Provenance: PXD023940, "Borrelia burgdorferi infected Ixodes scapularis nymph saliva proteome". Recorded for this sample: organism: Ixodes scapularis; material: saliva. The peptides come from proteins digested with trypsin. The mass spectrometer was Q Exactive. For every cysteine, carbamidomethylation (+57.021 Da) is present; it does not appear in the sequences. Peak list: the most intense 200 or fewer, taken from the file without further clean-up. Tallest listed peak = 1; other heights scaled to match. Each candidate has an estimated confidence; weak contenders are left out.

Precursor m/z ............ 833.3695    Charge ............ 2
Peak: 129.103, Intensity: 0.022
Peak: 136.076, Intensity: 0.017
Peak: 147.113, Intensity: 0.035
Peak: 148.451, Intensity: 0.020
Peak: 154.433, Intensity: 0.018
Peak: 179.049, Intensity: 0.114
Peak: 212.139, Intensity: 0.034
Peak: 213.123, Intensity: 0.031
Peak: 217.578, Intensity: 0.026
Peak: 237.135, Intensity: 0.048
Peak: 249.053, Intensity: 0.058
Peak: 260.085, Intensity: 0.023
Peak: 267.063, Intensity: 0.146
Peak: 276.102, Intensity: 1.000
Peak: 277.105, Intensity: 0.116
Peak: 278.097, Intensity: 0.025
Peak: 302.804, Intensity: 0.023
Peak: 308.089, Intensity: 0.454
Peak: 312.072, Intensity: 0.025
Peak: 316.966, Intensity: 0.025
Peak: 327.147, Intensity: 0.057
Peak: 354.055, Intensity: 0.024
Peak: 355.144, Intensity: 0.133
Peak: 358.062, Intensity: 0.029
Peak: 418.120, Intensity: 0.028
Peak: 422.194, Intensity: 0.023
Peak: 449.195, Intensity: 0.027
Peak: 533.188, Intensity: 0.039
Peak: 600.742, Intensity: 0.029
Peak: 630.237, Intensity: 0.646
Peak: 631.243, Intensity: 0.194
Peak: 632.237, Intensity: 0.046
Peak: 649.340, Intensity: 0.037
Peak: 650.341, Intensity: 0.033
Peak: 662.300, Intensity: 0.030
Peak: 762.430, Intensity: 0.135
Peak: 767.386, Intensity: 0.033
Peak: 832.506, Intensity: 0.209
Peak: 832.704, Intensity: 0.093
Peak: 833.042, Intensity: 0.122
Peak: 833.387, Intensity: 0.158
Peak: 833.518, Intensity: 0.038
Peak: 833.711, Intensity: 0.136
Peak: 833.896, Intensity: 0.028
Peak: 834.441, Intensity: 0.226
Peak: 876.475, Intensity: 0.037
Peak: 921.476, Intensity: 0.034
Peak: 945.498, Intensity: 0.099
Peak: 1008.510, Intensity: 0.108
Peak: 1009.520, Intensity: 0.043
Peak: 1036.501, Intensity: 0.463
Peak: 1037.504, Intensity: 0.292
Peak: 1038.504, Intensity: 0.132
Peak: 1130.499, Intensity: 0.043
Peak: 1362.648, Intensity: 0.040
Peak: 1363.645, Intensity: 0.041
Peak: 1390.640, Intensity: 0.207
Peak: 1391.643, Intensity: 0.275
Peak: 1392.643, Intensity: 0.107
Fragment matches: y1+ (179.049) | y2+ (276.102) | y2+ isotope (277.105) | internal-CPP (355.144) | y3-H2O+ (418.120) | y4+ (533.188) | y5+ (630.237) | y5+ isotope (631.243) | b8+ (649.340) | b9+ (762.430) | b11+ (876.475) | a12+ (1008.510) | a12+ isotope (1009.520) | b12+ (1036.501) | b12+ isotope (1037.504) | b12+ 2nd isotope (1038.504) | a15+ (1362.648) | a15+ isotope (1363.645) | b15+ (1390.640) | b15+ isotope (1391.643) | b15+ 2nd isotope (1392.643)
Proposed peptide: GLLHGGGGIGGCPPCPC
Estimated confidence: fairly confident, 90%
Modified residues: only the fixed ones
Formula: C68H108N22O21S3
Mass error: +1.4 ppm
Intensity explained: 62%
Neutral mass: 1664.724 Da
Order not shown by the fragments: G1-G8, P14-C15